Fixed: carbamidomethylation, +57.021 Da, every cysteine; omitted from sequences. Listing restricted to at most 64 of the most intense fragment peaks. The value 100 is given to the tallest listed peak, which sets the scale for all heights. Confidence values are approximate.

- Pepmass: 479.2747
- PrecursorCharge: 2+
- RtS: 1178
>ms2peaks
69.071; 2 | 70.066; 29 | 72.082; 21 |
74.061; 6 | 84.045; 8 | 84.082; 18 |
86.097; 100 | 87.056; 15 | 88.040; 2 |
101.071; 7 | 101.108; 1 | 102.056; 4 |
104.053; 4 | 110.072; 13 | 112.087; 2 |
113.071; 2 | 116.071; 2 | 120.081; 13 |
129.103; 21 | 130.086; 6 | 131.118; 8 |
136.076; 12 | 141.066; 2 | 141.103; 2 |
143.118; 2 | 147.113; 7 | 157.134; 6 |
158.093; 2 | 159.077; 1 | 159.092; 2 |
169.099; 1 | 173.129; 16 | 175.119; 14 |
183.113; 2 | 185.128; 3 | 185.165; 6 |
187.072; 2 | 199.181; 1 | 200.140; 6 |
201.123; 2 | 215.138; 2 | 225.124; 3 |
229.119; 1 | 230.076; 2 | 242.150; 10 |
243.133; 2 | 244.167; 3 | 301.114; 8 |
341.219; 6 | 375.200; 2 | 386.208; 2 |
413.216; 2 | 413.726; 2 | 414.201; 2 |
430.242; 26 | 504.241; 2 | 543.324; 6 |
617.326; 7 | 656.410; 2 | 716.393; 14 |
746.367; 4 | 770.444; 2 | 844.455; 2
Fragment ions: immonium L/I 86.097, immonium V 72.082, y6 716.393, y1 175.119, b2 242.150, immonium E-H2O 84.045, immonium Q 101.071, y5 617.326, b3 341.219, immonium E 102.056, b2-NH3 225.124, y4 504.241, y3 375.200, y7 844.455, immonium R-NH3 112.087, y7-H2O++ 413.726, y1-NH3 158.093
Interpretation: IQVLEAER
Match confidence: 99%
Also possible: none found
Mods: none | Molecular formula: C41H72N12O14 | Calculated mass: 956.5291 Da | Mass error: +6.0 ppm | Intensity explained: 42% | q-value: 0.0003 | Protein match: Centrosomal protein of 55 kDa (Cep55, Q8BT07) | Taxon: Mus musculus | Measured neutral mass: 956.535 Da | Order taken from the database: A6-E7

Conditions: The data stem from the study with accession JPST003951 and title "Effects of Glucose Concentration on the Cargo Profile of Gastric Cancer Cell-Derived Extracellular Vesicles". Sample origin: Mus musculus. The sample: strain: GAN-KP gastric cancer cells; material: extracellular vesicles from conditioned medium. Proteins were subjected to digestion with trypsin. Analysis was carried out on Q Exactive.